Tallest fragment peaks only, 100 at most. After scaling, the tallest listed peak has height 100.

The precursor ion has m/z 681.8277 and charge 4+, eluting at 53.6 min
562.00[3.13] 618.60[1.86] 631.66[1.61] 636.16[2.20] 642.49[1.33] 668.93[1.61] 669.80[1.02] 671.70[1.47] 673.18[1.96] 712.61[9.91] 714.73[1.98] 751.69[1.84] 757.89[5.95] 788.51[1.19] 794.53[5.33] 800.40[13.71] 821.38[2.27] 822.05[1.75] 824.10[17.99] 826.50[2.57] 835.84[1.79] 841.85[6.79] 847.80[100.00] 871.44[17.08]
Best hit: LAAAQEEIEKSMSTLNEKENEM(ox)GR
Match probability: 0.90
Also possible: LAAAQEEIEKSM(ox)STLNEKENEMGR (0.10)
The site of the modification is ambiguous.
Mods: oxidation on M22; Calculated monoisotopic mass: 2723.2742 Da; Cleavages seen: 8 of 23; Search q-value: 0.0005; Observed mass: 2723.282 Da; Residues whose order the peaks leave open: Q5-I8, E9-K10, S11-M12, S13-L15, N16-R24
Interpreted peaks, assuming the first: [(847.80, "y22(3+)"), (824.10, "y21(3+)"), (871.44, "y23(3+)"), (800.40, "y20(3+)"), (712.61, "y12(2+)"), (562.00, "y9(2+)"), (826.50, "b8"), (821.38, "y14(2+)")]

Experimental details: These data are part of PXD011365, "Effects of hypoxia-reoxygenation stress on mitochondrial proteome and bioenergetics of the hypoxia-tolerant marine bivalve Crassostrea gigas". The sample material stems from Magallana gigas. Sample details: material: gill mitochondria. Digestion of the proteins employed trypsin. Spectra were acquired by CID fragmentation. The fragment scans are low resolution (about ±0.5 m/z).